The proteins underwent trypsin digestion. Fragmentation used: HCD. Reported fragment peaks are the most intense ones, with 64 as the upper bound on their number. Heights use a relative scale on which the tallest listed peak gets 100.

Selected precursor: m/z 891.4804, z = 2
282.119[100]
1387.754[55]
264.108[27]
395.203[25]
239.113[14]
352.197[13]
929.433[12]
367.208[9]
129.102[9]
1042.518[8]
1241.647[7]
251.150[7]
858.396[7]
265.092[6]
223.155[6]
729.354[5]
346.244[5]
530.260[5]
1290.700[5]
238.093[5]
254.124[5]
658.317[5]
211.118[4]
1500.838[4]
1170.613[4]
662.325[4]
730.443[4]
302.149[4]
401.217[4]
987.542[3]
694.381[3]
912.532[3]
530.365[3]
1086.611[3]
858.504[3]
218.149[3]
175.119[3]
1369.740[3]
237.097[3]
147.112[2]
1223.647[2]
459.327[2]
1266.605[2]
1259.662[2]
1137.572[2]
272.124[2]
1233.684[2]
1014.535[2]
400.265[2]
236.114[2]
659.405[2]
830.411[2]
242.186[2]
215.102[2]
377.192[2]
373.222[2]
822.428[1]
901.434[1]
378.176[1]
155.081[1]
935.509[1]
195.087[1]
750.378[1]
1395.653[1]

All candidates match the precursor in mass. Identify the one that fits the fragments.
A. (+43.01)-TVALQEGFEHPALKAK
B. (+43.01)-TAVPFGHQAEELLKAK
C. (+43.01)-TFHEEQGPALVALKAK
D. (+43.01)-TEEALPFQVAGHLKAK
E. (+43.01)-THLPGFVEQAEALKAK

Best fit: E

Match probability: 99%
Peak identities:
y1-H2O: 129.102
y1: 147.112
int PG: 155.081
y2: 218.149
int HL-CO: 223.155
int LK: 242.186
int HL: 251.150
a2: 254.124
b2-H2O: 264.108
int AEA: 272.124
b2: 282.119
int PGF: 302.149
y3: 346.244
a3: 367.208
b3-H2O: 377.192
b3: 395.203
int PGFV: 401.217
y4: 459.327
int PGFVE: 530.260
y5: 530.365
int PGFVEQ: 658.317
y6: 659.405
b12++: 662.325
y13++: 694.381
y7: 730.443
y8: 858.504
y9: 987.542
y10: 1086.611
y11: 1233.684
y12: 1290.700
y13-H2O: 1369.740
y13: 1387.754
y14: 1500.838